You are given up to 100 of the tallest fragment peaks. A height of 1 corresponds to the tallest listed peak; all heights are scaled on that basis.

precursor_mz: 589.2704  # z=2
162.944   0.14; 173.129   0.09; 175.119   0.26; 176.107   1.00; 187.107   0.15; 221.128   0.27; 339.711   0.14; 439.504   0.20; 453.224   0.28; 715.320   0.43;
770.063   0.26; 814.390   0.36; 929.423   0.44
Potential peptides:
1) FTDVFDMFR [0.99]
Molecular formula: C55H76N12O15S | Monoisotopic mass: 1176.5274 Da | Mass error: -1.0 ppm | Intensity explained: 51% | Bonds covered: 5 of 8 | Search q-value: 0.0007 | Neutral mass: 1176.526 Da | Residues the ladder does not order: F1-T2, F5-D6, M7-F8
Annotation: [(175.119, "y_1"), (453.224, "y_3"), (715.320, "y_5"), (814.390, "y_6"), (929.423, "y_7"), (221.128, "a_2")]

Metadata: Experimental condition: organism: Carassius carassius. Proteolytic enzyme: trypsin. The instrument used was Q Exactive.